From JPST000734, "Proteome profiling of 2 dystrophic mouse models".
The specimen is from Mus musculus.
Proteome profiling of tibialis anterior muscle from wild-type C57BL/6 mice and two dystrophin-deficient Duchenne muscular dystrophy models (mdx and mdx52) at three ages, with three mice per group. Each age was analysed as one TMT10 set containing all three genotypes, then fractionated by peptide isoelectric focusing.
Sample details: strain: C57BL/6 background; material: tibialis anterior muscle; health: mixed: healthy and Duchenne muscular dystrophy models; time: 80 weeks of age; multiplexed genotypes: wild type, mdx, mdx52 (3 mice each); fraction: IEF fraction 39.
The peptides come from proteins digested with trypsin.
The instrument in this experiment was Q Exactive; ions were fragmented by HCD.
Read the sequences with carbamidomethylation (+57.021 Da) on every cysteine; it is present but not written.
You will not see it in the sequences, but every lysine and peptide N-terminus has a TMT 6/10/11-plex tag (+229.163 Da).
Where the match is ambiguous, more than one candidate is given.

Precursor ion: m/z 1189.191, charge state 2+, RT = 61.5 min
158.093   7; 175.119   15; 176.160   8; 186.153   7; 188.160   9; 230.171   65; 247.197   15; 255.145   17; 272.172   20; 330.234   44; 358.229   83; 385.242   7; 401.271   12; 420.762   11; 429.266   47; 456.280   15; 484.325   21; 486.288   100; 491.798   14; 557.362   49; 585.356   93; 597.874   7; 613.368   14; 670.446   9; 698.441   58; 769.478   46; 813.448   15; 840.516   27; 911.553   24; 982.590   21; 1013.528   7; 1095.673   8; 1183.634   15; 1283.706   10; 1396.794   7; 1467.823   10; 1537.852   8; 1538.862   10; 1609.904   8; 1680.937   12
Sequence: QAGVLAAAALVGLAEAEEVLPR [very high]
Formula: C103[13C]4H182N27[15N]O32 | Explained intensity: 86% | Bond coverage: 17 of 21 | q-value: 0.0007 | Source protein: L-threonine aldolase (Tha1, Q6XPS7) | Measured neutral mass: 2376.367 Da | Order taken from the database: G12-L13, A14-E15, A16-E17, V19-L20
Fragment ions: y1 +R at 175.119; y2 +P at 272.172; y4 +VL at 484.325; y5 +E at 613.368; y7 +AE at 813.448; y9 +AE at 1013.528; y11 +GL at 1183.634; y15 at 1537.852; b1 +Q at 358.229; b2 +A at 429.266; b3 +G at 486.288; b4 +V at 585.356; b5 +L at 698.441; b6 +A at 769.478; b7 +A at 840.516; b8 +A at 911.553; b9 +A at 982.590; b10 +L at 1095.673; y1-17 at 158.093; y2-17 at 255.145; a1 at 330.234; a2 at 401.271; a4 at 557.362; a5 at 670.446; tag ion at 230.171; y15 M+1 at 1538.862